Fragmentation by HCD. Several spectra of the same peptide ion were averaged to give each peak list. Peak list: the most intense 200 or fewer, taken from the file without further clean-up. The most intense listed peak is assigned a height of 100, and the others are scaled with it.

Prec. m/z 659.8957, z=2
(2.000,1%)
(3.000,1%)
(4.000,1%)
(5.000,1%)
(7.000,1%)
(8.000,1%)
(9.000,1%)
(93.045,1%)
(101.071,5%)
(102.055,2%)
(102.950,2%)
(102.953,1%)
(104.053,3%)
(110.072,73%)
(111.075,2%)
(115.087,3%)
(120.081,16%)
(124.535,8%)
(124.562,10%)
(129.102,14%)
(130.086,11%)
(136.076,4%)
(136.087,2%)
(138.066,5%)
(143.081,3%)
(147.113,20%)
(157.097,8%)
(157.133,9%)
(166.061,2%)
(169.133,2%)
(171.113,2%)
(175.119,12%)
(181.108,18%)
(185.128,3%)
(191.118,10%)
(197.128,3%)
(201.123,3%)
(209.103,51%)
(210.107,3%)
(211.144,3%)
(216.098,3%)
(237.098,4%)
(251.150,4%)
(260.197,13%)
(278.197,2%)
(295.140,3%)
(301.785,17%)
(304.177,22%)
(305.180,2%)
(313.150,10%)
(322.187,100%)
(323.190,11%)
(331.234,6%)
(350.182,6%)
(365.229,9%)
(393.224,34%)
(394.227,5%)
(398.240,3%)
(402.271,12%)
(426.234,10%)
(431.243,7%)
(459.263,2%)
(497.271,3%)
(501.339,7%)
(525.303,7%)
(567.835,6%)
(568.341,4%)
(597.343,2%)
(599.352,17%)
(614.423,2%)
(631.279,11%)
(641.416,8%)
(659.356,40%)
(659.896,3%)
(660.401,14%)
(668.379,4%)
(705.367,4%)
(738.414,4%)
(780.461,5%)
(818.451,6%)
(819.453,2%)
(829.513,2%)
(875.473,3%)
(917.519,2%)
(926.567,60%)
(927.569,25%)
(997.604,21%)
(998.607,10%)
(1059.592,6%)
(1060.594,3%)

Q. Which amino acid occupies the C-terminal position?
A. Residue: lysine (K).

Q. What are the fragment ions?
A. 322.19 = b3 | 110.07 = imm H | 926.57 = y9 | 209.10 = HA internal | 393.22 = b4 | 927.57 = y9 13C | 304.18 = b3-H2O | 997.60 = y10 | 147.11 = y1 | 181.11 = HA-CO internal | 129.10 = y1-H2O | 260.20 = y2 | 402.27 = y4 | 323.19 = b3 13C | 130.09 = y1-NH3 | 998.61 = y10 13C | 426.23 = PSQI internal | 313.15 = PSQ internal | 157.13 = a2 | 365.23 = a4 | 525.30 = PSQIV internal | 501.34 = y5 | 567.84 = y11^2 | 1059.59 = b11 | 818.45 = b8 | 331.23 = y3 | 394.23 = b4 13C | 101.07 = imm Q | 705.37 = b7 | 568.34 = y11^2 13C | 251.15 = LH internal | 216.10 = SQ internal | 1060.59 = b11 13C | 659.90 = precursor^2 | 185.13 = b2 | 210.11 = HA internal 13C | 295.14 = PSQ-H2O internal | 115.09 = AA-CO internal | 143.08 = AA internal | 819.45 = b8 13C | 917.52 = b9 | 171.11 = VA internal | 829.51 = y8 | 305.18 = b3-H2O 13C | 459.26 = b9^2 | 111.08 = imm H 13C | 614.42 = y6

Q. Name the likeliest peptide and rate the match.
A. ALHAPSQIVAAIK
Assignment confidence: 0.99

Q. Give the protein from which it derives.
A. Lactose operon repressor (lacI, P03023), residues 72 to 84.

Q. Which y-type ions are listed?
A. y1, y2, y3, y4, y5, y6, y8, y9, y10 and y11.

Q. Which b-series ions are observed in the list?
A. b2, b3, b4, b7, b8, b9 and b11.

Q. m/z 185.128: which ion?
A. You are looking at b2 at m/z 185.128, which corresponds to the first 2 residues (AL), charge 1+.